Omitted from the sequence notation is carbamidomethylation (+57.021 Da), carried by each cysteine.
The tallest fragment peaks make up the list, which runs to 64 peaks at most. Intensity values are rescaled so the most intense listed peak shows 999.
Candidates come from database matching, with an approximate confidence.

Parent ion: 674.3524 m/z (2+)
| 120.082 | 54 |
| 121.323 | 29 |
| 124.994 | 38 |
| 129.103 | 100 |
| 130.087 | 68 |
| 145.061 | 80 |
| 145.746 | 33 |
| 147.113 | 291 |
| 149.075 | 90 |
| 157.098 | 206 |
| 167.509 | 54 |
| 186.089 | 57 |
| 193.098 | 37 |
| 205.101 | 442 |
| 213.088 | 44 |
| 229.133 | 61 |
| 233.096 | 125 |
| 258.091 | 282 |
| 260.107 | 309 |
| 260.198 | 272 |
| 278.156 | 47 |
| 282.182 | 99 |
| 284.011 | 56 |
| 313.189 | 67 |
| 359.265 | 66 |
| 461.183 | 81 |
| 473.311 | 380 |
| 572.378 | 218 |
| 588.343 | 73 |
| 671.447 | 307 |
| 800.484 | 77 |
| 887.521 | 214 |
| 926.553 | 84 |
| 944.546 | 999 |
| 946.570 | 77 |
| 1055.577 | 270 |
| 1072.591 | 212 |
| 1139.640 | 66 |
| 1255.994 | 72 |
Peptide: (+43.01)-TMQGSEVVNVLK
Assignment confidence: almost certain
Modifications: carbamylation on the N-terminus
Calculated monoisotopic mass: 1346.6864 Da
Mass error: +2.9 ppm
Neutral mass: 1346.690 Da
Order taken from the database: M2-Q3
Ion assignments: 147.113 is y1, 260.198 is y2, 359.265 is y3, 473.311 is y4, 572.378 is y5, 671.447 is y6, 800.484 is y7, 887.521 is y8, 944.546 is y9, 145.061 is b1, 461.183 is b4, 129.103 is y1-H2O, 130.087 is y1-NH3, 1055.577 is y10-NH3, 258.091 is b2-H2O, 186.089 is internal-QG, 260.107 is internal-MQ, 313.189 is internal-VVN

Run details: Sample: Homo sapiens. Sample details: strain: HEK293T; material: cells; method: Q Exactive, data-dependent MS/MS. Protein cleavage by trypsin. The method of fragmentation was HCD.